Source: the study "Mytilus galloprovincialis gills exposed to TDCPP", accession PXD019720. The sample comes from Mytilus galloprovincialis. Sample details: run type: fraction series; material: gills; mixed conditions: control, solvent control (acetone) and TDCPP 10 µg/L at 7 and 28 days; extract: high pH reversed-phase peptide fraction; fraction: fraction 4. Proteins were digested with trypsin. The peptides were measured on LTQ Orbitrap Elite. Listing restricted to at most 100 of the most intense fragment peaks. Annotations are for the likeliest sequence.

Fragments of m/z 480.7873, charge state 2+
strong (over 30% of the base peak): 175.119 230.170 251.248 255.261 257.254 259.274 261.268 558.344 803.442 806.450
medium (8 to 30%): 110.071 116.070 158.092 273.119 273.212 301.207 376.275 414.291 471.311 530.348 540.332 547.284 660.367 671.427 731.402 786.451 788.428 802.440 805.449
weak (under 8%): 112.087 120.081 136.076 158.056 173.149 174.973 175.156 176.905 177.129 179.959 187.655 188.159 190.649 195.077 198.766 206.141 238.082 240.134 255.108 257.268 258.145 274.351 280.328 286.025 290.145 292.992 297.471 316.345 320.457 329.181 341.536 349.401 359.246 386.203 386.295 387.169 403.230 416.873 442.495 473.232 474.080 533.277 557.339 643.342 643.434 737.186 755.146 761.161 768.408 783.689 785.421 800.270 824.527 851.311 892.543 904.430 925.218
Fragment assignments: y1 +R (175.12) | y2 +D (290.15) | y3 +L (403.23) | y5 +GS (547.28) | y6 +I (660.37) | b1 +[TMT6plex]-A (301.21) | b2 +I (414.29) | b3 +G (471.31) | b4 +S (558.34) | b5 +L (671.43) | b6 +D (786.45) | y1-NH3 (158.09) | y2-NH3 (273.12) | y3-NH3 (386.20) | y4-NH3 (473.23) | y6-NH3 (643.34) | b4-H2O (540.33) | a1 (273.21) | a2 (386.30) | a4 (530.35) | a5 (643.43) | IGS-H2O internal (240.13) | IGS internal (258.15) | immonium R-NH3 (112.09) | whole tag (230.17)
Possible identities:
- [TMT6plex]-AIGSLDR: 98%
Calculated monoisotopic mass: 959.5603 Da | Mass error: -0.2 ppm | Explained intensity: 32% | Taxon: Mytilus galloprovincialis | Observed mass: 959.560 Da